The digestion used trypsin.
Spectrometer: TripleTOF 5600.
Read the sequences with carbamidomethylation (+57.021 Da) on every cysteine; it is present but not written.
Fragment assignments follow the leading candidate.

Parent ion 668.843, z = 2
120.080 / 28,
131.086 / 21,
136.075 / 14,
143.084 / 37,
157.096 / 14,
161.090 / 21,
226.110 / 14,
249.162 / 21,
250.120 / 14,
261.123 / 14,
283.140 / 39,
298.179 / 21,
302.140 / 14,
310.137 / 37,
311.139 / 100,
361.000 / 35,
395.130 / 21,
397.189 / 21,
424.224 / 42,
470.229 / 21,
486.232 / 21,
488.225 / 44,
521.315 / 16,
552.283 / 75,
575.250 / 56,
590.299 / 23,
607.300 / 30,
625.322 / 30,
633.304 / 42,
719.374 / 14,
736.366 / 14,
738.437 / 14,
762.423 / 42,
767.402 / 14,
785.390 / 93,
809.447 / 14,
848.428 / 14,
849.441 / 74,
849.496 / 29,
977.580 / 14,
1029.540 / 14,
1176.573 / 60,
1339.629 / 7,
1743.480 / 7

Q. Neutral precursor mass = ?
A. Applying (m/z − 1.00728) × 2 yields 1335.671 Da.

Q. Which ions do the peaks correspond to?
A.
- 161.090: y2 +AA
- 488.225: y5 +PTE
- 785.390: y8 +PLS
- 311.139: b2 +FY
- 424.224: b3 +I
- 552.283: b4 +Q
- 762.423: b6 +PL
- 849.441: b7 +S
- 1176.573: b10 +PTE
- 470.229: y5-H2O
- 767.402: y8-H2O
- 1029.540: b9-H2O
- 283.140: a2
- 120.080: imm(F)
- 136.075: imm(Y)

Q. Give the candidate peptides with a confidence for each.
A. FYIQPLSPTEAA [99%]

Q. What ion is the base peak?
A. Ion b2 is the peak at m/z 311.139: the first 2 residues (FY), charge 1+.

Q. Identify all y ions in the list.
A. y2, y5 and y8.

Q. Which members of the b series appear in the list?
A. b2, b3, b4, b6, b7 and b10.

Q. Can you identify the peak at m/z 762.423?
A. The peak at m/z 762.423 is assigned to b6, which represents the first 6 residues (FYIQPL), charge 1+.